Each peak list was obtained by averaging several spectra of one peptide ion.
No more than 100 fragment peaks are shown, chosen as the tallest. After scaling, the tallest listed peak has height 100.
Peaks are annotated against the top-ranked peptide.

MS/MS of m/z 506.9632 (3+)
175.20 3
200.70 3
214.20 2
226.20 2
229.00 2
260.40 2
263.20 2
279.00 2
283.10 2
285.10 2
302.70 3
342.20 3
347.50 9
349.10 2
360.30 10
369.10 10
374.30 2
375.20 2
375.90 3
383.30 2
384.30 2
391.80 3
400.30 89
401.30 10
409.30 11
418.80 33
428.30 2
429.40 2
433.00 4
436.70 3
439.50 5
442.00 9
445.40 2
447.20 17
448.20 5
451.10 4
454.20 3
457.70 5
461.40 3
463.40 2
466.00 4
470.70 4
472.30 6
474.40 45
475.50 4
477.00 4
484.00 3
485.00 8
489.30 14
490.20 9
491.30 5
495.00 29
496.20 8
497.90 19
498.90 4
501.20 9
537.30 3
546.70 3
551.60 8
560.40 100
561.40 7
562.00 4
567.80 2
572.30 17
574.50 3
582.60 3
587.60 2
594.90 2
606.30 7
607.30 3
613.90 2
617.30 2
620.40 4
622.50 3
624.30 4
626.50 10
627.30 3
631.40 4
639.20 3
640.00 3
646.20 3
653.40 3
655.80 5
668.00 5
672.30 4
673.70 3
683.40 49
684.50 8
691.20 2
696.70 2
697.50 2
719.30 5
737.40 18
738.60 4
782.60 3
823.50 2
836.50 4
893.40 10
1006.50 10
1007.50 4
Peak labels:
| m/z | ion |
|---|---|
| 175.20 | y1 +R |
| 400.30 | y3 +PQ |
| 626.50 | y5 +LI |
| 683.40 | y6 +G |
| 782.60 | y7 +V |
| 537.30 | b5 |
| 624.30 | b6 +S |
| 737.40 | b7 +L |
| 369.10 | b7++ |
| 836.50 | b8 +V |
| 418.80 | b8++ |
| 893.40 | b9 +G |
| 447.20 | b9++ |
| 1006.50 | b10 +L |
| 560.40 | b11++ +I |
| 360.30 | b7-H2O++ |
| 495.00 | b10-H2O++ |
| 551.60 | b11-H2O++ |
| 501.20 | parent-H2O+++ |
| 401.30 | y3 iso1 |
| 684.50 | y6 iso1 |
| 738.60 | b7 iso1 |
| 1007.50 | b10 iso1 |
Assignment: HSQLASLVGLIPQR (99%)
Formula: C67H115N21O19; Share of listed intensity explained: 55%; Protein: Probable alpha-1,2-galactosyltransferase gmh2 (gmh2, Q09681)

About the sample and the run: Derived from Schizosaccharomyces pombe. The fragments were produced by CID. Low-resolution MS/MS; allow 0.5 m/z on fragment masses.